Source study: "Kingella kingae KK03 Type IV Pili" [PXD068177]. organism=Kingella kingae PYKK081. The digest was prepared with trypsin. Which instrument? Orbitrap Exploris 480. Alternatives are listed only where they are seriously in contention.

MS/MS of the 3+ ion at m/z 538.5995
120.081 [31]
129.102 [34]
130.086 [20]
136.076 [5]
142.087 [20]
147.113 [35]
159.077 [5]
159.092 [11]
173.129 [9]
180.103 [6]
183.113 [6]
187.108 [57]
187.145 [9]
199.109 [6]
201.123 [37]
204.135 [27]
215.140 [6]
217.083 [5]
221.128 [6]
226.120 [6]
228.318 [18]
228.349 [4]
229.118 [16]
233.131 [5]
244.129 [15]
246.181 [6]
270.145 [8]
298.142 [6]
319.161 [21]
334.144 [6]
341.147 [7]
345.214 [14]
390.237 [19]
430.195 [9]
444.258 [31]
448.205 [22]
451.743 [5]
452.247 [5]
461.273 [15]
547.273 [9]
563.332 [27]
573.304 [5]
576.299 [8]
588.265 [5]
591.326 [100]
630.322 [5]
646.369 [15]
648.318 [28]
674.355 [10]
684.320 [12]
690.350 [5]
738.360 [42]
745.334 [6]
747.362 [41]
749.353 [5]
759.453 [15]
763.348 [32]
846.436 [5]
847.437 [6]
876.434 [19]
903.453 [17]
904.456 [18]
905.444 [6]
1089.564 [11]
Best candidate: RLSSFM[Oxidation]IDTVEDGK
Estimated probability: 99%
Monoisotopic mass: 1612.7767 Da | Precursor error: -0.0 ppm | Cleavages seen: 10 of 13 | Order taken from the database: R1-S4
Fragment matches: F immonium 120.081 | y(1)-H2O 129.102 | y(1)-NH3 130.086 | y(1) 147.113 | LS-CO internal 173.129 | LS-H2O internal 183.113 | y(2)-NH3 187.108 | LS internal 201.123 | y(2) 204.135 | DT internal 217.083 | ID internal 229.118 | y(3) 319.161 | y(4)-H2O 430.195 | b(4) 444.258 | y(4) 448.205 | y(5) 547.273 | a(5) 563.332 | b(5) 591.326 | y(6) 648.318 | b(6) 738.360 | y(7)-H2O 745.334 | y(7) 763.348 | y(8) 876.434